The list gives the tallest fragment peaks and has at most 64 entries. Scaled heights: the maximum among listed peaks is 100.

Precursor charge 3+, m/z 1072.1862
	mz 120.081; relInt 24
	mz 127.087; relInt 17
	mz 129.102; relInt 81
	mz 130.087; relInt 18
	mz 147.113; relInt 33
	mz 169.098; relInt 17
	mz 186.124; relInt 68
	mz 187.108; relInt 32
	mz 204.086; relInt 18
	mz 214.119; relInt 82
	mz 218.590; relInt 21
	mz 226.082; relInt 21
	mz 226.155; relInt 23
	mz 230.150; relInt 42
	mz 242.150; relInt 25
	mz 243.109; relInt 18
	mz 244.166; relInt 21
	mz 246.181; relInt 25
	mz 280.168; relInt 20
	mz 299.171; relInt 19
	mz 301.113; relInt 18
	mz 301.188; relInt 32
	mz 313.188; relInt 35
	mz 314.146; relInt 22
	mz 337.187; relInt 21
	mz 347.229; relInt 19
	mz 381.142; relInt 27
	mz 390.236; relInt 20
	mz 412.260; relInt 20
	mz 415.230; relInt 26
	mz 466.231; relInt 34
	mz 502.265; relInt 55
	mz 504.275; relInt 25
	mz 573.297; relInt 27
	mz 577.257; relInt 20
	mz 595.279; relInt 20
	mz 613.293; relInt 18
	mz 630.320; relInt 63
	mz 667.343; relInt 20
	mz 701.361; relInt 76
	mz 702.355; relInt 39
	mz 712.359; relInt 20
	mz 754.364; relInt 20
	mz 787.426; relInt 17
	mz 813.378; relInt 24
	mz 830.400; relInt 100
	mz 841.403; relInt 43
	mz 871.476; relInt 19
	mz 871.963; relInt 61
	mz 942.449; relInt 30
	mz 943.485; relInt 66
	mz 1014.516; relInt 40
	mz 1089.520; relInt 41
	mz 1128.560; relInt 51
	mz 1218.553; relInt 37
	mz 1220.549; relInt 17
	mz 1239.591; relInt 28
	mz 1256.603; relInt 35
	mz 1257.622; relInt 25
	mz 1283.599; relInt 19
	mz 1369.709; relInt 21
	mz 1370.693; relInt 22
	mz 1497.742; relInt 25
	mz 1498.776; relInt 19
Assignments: 147.113 is y1 +K, 244.166 is y2 +P, 301.188 is y3 +G, 415.230 is y4 +N, 502.265 is y5 +S, 573.297 is y6 +A, 630.320 is y7 +G, 701.361 is y8 +A, 830.400 is y9 +E, 943.485 is y10 +I, 1014.516 is y11 +A, 1128.560 is y12 +N, 1256.603 is y13 +Q, 1369.709 is y14 +I, 1497.742 is y16 +GA, 214.119 is b2 +NV, 313.188 is b3 +V, 1218.553 is b12, 129.102 is y1-H2O, 130.087 is y1-NH3, 226.155 is y2-H2O, 613.293 is y7-NH3, 813.378 is y9-NH3, 1239.591 is y13-NH3, 712.359 is y15-NH3^2+, 186.124 is a2, 242.150 is internal IQ, 243.109 is internal QN, 299.171 is internal NAI, 301.113 is internal ADN, 314.146 is internal QNA, 120.081 is imm. F
Suggested sequence: NVVKDFGADNTGQNDAAGAIQNAIEAGASNGPK (99%)
PTMs: none
Formula: C133H212N42O51
Precursor error: +2.5 ppm
Bonds covered: 18 of 32
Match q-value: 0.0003

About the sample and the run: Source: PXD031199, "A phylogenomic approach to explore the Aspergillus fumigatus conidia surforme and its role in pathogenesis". Conditions of this sample: material: conidial surface peptides (trypsin shaving); medium: potato dextrose agar. The peptides come from proteins digested with trypsin. Acquisition instrument: Q Exactive HF.